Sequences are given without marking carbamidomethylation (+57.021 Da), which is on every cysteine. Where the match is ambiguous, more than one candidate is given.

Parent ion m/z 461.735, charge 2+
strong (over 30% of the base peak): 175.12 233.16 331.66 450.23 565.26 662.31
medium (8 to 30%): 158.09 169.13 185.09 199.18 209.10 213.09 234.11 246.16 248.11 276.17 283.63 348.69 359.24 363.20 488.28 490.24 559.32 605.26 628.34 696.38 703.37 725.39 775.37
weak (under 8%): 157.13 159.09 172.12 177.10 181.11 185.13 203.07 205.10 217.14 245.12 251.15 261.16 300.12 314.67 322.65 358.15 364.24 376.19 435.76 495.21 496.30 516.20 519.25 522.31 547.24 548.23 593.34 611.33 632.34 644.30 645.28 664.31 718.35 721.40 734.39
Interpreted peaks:
  175.12 y1
  363.20 y3
  450.23 y4
  565.26 y5
  662.31 y6
  331.66 y6++
  261.16 b2
  158.09 y1-NH3
  245.12 y2-NH3
  547.24 y5-H2O
  548.23 y5-NH3
  644.30 y6-H2O
  645.28 y6-NH3
  322.65 y6-H2O++
  233.16 a2
  185.09 internal-PD-CO
  203.07 internal-DS
  213.09 internal-PD
  300.12 internal-PDS
Rank 1: FLPDSTSR
Est. probability: 99%
Mods: none
Chemical formula: C40H63N11O14
Calculated monoisotopic mass: 921.4556 Da
Matched intensity: 52%
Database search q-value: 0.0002
Protein match: Phosphodiester glycosidase domain-containing protein (SPO3836, Q5LLT5)
Position in protein: 161-168
Species: Ruegeria pomeroyi

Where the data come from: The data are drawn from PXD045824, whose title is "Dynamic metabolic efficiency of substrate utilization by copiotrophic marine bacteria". Species in the dataset: Alteromonas macleodii and Ruegeria pomeroyi DSS-3. Proteolysis was carried out with trypsin. The instrument was Orbitrap Fusion.